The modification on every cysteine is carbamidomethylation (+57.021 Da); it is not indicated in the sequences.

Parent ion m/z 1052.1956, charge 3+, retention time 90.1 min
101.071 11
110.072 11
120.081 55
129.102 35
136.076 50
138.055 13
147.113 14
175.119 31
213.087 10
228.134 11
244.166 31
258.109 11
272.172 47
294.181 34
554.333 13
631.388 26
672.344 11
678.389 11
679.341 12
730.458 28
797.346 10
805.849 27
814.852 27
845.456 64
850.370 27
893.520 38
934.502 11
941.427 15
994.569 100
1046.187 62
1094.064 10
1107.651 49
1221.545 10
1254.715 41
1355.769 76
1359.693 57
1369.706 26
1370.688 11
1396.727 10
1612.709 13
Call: QELEQHSVDTASTSDAVTFITYVQSLKR selected as M+1 (fairly high, 90%)
Modifications: none; Molecular formula: C136H217N37O49; Share of listed intensity explained: 64%; Cleavages seen: 11 of 27; Protein: Cytoplasmic dynein 1 heavy chain 1 (DYNC1H1, Q14204); Location: 1151-1178; Observed mass: 3153.565 Da (M+1 peak); Order not fixed by the main ion series: Q1-E2, L3-D15, Q24-K27
Peak annotations: 101.07 [a1] | 110.07 [imm. H] | 120.08 [imm. F] | 136.08 [imm. Y] | 175.12 [y1] | 228.13 [internal-VQ] | 258.11 [b2] | 554.33 [y9++] | 631.39 [y5] | 678.39 [y11++] | 730.46 [y6] | 805.85 [b15-H2O++] | 814.85 [b15++] | 850.37 [b16++] | 893.52 [y7] | 941.43 [b18-H2O++] | 994.57 [y8] | 1046.19 [p-NH3+++] | 1107.65 [y9] | 1221.55 [b11-NH3] | 1254.72 [y10] | 1355.77 [y11]

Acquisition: Organism of origin: Homo sapiens. Sample details: material: kidney tissue; method: LC-MS/MS, Q Exactive HF. For digestion, trypsin was used. Fragmentation was done with HCD.